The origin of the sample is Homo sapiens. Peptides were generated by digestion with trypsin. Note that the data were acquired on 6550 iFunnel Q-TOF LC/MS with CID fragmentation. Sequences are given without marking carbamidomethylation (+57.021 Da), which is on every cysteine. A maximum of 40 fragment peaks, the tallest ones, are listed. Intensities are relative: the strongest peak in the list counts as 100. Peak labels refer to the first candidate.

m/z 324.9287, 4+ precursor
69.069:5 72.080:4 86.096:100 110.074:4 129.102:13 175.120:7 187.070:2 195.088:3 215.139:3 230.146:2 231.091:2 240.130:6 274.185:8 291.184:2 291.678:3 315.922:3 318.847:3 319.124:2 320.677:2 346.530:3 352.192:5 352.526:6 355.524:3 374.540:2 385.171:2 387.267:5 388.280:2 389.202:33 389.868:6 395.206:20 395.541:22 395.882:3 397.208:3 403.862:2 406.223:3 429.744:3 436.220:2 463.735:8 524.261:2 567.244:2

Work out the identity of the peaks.
y1 +R 175.120 | y2 +V 274.185 | y3 +L 387.267 | y5²⁺ +GH 291.184 | y7²⁺ +TE 406.223 | y8²⁺ +D 463.735 | y9³⁺ +K 352.192 | y10³⁺ +E 395.206 | a2 215.139 | p-NH3⁴⁺ 320.677 | int(EG) 187.070 | int(GH) 195.088 | Imm-V 72.080 | Imm-L/I 86.096 | Imm-H 110.074 | y10³⁺ isotope 395.541

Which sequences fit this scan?
IEKDTEGHLVR
Match confidence: 99%
Not ruled out: -

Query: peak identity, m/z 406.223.
The ion y7²⁺ gives the peak at m/z 406.223; it corresponds to the last 7 residues (TEGHLVR), charge 2+.

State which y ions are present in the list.
y1, y2, y3, y5, y7, y8, y9 and y10.

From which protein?
Na(+)/H(+) exchange regulatory cofactor NHE-RF3 (PDZK1, Q5T2W1), residues 26 to 36.

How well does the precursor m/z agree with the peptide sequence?
Calc. m/z 324.9281, error +1.8 ppm.